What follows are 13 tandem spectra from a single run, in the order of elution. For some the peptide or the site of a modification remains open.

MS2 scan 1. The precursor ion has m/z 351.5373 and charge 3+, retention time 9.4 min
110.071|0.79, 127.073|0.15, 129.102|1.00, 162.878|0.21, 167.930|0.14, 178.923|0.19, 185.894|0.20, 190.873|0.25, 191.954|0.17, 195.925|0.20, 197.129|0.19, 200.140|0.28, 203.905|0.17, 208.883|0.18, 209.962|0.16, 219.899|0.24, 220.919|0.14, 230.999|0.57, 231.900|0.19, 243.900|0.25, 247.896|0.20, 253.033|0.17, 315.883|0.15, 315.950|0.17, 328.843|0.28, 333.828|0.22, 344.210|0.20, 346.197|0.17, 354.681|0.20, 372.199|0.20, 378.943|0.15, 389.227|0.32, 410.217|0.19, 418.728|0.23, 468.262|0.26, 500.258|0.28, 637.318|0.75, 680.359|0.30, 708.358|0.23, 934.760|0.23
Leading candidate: RSQQHAKVV
Probability correct: 0.99
Molecular formula: C44H77N17O13
Backbone bonds with an ion: 6 of 8
Identified fragments: imm. H = 110.071, b6²⁺ = 354.681, b3 = 372.199, b7-NH3²⁺ = 410.217, b7²⁺ = 418.728, b8²⁺ = 468.262, b4 = 500.258, b5 = 637.318, a6 = 680.359, b6 = 708.358

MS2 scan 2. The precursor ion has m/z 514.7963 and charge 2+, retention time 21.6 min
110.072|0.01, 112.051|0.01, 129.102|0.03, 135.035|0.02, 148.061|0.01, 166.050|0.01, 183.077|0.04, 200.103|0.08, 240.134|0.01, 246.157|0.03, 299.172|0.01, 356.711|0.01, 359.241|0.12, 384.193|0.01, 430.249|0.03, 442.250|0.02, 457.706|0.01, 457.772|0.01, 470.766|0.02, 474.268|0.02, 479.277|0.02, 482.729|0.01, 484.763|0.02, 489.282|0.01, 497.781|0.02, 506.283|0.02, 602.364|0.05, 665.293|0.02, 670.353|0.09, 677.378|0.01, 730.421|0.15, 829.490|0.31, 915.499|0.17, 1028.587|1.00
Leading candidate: AQVQKDARI
Probability correct: 0.99
Molecular formula: C43H77N15O14
Backbone bonds with an ion: 6 of 8
Identified fragments: b2-NH3 = 183.077, b2 = 200.103, b3 = 299.172, y6-H2O²⁺ = 356.711, y3 = 359.241, y8-NH3²⁺ = 470.766, y4 = 474.268, y8²⁺ = 479.277, precursor-NH3²⁺ = 506.283, y5 = 602.364, b6 = 670.353, y6 = 730.421, y7 = 829.490, precursor = 1028.587

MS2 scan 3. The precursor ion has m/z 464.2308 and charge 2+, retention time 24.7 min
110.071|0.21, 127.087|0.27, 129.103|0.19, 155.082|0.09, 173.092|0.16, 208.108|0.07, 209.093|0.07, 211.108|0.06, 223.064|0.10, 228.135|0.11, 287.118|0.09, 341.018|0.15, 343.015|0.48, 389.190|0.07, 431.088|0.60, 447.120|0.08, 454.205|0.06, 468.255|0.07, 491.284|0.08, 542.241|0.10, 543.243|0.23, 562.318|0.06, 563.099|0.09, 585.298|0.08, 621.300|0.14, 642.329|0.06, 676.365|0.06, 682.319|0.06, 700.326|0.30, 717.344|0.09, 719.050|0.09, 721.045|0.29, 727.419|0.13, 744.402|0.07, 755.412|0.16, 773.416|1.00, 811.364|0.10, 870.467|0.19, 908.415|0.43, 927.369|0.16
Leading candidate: VQDGATHSL
Probability correct: 0.90
Molecular formula: C38H62N12O15
Backbone bonds with an ion: 2 of 8
Identified fragments: imm. H = 110.071, b2-NH3 = 211.108, b2 = 228.135, y6 = 585.298, y7-H2O = 682.319, y7 = 700.326, y8-NH3 = 811.364

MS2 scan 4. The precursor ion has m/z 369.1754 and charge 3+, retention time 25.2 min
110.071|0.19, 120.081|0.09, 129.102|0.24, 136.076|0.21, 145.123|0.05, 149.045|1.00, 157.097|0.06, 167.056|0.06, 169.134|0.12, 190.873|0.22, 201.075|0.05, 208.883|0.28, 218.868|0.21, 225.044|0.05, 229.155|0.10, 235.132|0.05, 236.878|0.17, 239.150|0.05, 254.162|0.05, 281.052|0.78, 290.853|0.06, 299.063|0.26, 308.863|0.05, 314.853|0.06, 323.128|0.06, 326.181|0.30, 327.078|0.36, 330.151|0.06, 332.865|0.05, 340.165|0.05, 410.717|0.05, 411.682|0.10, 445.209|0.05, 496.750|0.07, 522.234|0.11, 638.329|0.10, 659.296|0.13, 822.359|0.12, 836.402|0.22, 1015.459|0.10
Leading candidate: SPVYHSREM
Probability correct: 0.90
Molecular formula: C47H72N14O15S
Backbone bonds with an ion: 4 of 8
Identified fragments: imm. H = 110.071, imm. Y = 136.076, a2 = 157.097, y5²⁺ = 330.151, y8³⁺ = 340.165, y6²⁺ = 411.682, y4 = 522.234, y5 = 659.296, y6 = 822.359

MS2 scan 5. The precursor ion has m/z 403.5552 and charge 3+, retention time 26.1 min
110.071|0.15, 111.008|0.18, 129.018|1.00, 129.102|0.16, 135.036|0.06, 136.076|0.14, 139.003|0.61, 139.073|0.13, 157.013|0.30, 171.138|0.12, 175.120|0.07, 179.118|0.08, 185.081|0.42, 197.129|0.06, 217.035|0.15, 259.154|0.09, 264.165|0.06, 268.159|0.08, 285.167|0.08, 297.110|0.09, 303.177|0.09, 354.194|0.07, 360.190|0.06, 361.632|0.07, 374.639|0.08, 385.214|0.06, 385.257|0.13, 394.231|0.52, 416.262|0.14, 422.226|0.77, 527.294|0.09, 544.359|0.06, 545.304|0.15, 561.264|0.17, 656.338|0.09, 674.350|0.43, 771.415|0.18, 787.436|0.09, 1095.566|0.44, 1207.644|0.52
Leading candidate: RQHLEEQRL
Probability correct: 0.99
Molecular formula: C50H85N19O16
Backbone bonds with an ion: 5 of 8
Identified fragments: imm. H = 110.071, b4-H2O²⁺ = 259.154, b4²⁺ = 268.159, b2 = 285.167, y6-H2O²⁺ = 385.214, a3 = 394.231, y3 = 416.262, b3 = 422.226, y4-H2O = 527.294, y4 = 545.304, y5-H2O = 656.338, y5 = 674.350, y6 = 787.436

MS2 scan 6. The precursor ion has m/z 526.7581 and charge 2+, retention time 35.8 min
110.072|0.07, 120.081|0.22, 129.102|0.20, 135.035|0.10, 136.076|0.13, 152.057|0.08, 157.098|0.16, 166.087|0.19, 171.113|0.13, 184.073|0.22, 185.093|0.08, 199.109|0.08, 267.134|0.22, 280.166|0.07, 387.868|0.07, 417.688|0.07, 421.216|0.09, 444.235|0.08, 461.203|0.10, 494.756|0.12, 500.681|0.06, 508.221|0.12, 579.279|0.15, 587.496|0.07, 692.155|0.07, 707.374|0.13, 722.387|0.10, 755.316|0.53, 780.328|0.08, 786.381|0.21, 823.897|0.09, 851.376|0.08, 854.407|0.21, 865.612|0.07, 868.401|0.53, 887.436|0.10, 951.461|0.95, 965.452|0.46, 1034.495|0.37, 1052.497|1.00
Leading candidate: TPM(+15.99)KPGSATF
Probability correct: 0.99
Molecular formula: C46H73N11O15S
Backbone bonds with an ion: 6 of 9
Identified fragments: imm. F = 120.081, y1 = 166.087, a2 = 171.113, b2 = 199.109, y2 = 267.134, y6 = 579.279, y7 = 707.374, b8-CH4SO = 722.387, b8 = 786.381, y8 = 854.407, b9 = 887.436, y9 = 951.461

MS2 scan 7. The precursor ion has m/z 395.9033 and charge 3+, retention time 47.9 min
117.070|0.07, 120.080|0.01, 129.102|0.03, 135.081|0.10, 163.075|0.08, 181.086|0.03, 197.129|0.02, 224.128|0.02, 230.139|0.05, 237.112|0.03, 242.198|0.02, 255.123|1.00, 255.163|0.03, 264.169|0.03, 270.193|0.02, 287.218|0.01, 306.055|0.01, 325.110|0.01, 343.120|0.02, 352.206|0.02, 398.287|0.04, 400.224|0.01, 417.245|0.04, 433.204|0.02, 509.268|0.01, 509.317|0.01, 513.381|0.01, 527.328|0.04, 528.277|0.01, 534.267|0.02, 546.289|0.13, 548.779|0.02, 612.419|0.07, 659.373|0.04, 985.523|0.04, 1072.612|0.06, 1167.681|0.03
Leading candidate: RLKEIEERL
Probability correct: 0.50
Alternatives: RIKELEERI (0.50)
Identified fragments for the leading candidate: a2 = 242.198, b4-H2O²⁺ = 255.163, b4²⁺ = 264.169, b2 = 270.193, b3 = 398.287, y3-NH3 = 400.224, y3 = 417.245, b4-H2O = 509.317, b4 = 527.328, y4-H2O = 528.277, y4 = 546.289, y5 = 659.373

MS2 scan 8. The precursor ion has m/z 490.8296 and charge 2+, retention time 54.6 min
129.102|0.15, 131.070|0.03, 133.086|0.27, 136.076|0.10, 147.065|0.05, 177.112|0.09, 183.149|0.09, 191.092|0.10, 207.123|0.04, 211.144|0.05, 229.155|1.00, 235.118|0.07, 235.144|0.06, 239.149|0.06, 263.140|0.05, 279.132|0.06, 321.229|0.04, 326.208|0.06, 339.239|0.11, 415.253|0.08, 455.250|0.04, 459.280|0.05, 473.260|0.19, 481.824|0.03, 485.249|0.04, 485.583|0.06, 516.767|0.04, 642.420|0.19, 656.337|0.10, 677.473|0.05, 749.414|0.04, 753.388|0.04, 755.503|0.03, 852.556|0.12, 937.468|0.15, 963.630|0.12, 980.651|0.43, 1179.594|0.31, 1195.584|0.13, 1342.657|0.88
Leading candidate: KPLPLKTAL
Probability correct: 0.90
Molecular formula: C47H85N11O11
Backbone bonds with an ion: 4 of 8
Identified fragments: b3-H2O = 321.229, b3 = 339.239, y4-NH3 = 415.253, precursor-H2O²⁺ = 481.824, y6 = 642.420, b6 = 677.473, y7 = 755.503, y8 = 852.556, precursor = 980.651

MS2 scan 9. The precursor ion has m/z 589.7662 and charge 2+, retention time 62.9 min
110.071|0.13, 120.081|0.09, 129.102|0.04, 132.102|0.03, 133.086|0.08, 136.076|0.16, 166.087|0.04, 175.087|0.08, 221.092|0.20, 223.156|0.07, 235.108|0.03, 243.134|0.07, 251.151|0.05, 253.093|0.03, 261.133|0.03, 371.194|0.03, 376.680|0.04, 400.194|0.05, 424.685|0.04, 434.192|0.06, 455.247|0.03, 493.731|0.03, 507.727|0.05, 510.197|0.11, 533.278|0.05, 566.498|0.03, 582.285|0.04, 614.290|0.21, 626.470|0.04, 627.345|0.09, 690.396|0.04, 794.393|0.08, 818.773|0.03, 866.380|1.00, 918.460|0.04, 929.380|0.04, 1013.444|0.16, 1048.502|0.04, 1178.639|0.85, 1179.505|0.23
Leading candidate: RQDVDHDFF
Probability correct: 0.90
Molecular formula: C52H71N15O17
Backbone bonds with an ion: 4 of 8
Identified fragments: imm. H = 110.071, imm. F = 120.081, y1 = 166.087, b3 = 400.194, b7-H2O²⁺ = 424.685, b5 = 614.290, b7 = 866.380, b8 = 1013.444

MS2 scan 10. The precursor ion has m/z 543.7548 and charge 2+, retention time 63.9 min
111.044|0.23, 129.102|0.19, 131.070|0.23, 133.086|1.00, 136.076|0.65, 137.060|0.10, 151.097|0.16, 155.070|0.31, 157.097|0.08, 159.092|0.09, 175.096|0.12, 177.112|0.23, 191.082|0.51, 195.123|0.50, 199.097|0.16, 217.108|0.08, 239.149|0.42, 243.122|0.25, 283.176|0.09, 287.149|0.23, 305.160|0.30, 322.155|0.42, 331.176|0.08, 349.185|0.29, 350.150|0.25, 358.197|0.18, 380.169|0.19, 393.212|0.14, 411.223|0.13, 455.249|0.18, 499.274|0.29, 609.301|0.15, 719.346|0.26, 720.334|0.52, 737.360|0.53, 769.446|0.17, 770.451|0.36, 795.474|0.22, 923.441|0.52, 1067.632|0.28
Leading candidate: YWQNHPEL
Probability correct: 0.99
Molecular formula: C51H67N13O14
Backbone bonds with an ion: 4 of 7
Identified fragments: imm. Y = 136.076, imm. W = 159.092, a2 = 322.155, b2 = 350.150, y3 = 358.197, internal QNH = 380.169, y5 = 609.301, y6-H2O = 719.346, y6-NH3 = 720.334, y6 = 737.360, y7 = 923.441

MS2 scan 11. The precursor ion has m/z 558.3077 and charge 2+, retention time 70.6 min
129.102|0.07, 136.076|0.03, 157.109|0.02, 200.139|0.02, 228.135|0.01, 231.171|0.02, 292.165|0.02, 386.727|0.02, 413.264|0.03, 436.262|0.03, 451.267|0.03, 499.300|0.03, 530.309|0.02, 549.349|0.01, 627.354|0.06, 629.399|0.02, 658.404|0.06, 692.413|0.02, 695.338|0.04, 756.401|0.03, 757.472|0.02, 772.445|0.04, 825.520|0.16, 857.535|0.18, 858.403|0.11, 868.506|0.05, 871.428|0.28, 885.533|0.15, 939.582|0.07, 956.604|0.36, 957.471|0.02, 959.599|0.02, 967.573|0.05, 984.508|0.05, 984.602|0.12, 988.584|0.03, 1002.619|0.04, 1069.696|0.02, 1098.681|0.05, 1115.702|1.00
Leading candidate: RQTLQEDLL
Probability correct: 0.90
Molecular formula: C47H82N14O17
Backbone bonds with an ion: 5 of 8
Identified fragments: b4 = 499.300, b5 = 627.354, b6 = 756.401, b7 = 871.428, b8 = 984.508
Looks chimeric with: RPLYKNIVL/2 at m/z 558.35, with y2 = 231.171, b4 = 530.309, b5 = 658.404, b6 = 772.445, b7 = 885.533, y8 = 959.599, b8 = 984.602

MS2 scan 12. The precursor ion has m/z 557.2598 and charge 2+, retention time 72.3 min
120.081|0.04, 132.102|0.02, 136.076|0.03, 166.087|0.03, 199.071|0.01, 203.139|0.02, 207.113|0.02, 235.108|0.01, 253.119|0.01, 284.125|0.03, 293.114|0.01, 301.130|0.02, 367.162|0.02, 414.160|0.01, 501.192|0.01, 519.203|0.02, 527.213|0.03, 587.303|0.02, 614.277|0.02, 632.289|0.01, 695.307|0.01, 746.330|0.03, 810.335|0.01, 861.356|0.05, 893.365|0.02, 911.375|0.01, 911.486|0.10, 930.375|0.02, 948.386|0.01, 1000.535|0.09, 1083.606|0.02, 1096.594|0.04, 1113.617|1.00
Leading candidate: YAYEPADTAL
Probability correct: 0.90
Molecular formula: C51H72N10O18
Backbone bonds with an ion: 6 of 9
Identified fragments: y1 = 132.102, imm. Y = 136.076, y2 = 203.139, a2 = 207.113, b2 = 235.108, b4 = 527.213, y6 = 587.303, b6 = 695.307, b7 = 810.335, b8-H2O = 893.365, b8 = 911.375
Looks chimeric with: HYMSINDSF/2 at m/z 557.24, with y1 = 166.087, y2 = 253.119, b2 = 301.130, b4 = 519.203, b5 = 632.289, b6 = 746.330, b7 = 861.356, b8 = 948.386

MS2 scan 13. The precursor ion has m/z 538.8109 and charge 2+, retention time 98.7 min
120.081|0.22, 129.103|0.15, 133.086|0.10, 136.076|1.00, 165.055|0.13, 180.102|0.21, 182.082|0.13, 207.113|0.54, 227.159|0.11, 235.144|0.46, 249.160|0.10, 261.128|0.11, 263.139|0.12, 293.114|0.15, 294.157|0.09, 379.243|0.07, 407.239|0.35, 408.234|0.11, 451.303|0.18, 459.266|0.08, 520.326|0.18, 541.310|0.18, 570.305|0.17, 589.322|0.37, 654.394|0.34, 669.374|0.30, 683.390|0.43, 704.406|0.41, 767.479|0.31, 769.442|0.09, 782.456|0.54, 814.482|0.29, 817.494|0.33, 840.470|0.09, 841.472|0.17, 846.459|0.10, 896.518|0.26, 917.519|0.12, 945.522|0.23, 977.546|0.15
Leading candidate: VYLGHVIYL
Probability correct: 0.99
Molecular formula: C54H81N11O12
Backbone bonds with an ion: 6 of 8
Identified fragments: imm. Y = 136.076, a2 = 235.144, b2 = 263.139, internal GHV = 294.157, internal LGHV = 407.239, b5 = 570.305, b6 = 669.374, b7 = 782.456, y7 = 814.482, a8 = 917.519, b8 = 945.522, y8 = 977.546

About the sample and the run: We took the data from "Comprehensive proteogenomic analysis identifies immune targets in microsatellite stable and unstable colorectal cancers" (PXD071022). Species of origin: Homo sapiens. Recorded for this sample: material: primary tumor tissue (colon); clinical group: mucinous adenocarcinoma; extract: HLA class I peptides (W6/32 immunoprecipitation). These are peptides measured without any protease digest. Instrument used: Orbitrap Ascend.